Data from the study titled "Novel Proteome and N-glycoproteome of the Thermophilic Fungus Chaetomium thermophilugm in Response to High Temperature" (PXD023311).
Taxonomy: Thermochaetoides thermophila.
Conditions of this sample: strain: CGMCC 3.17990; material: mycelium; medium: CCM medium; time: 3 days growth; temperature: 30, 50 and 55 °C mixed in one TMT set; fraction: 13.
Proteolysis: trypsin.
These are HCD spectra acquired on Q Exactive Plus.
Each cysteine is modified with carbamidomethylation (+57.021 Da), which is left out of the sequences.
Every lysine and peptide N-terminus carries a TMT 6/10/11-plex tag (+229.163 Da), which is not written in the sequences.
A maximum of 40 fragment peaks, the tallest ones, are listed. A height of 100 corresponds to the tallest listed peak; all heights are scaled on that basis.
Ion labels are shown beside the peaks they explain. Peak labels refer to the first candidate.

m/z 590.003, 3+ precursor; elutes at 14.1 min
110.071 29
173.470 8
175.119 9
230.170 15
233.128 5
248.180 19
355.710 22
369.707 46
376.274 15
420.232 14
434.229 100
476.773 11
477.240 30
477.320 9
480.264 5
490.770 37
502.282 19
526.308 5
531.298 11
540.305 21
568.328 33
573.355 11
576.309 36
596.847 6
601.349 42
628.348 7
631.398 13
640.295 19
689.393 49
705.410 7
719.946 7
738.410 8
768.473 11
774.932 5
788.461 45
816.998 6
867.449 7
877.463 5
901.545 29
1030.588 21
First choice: no reliable match
Observed mass: 1766.987 Da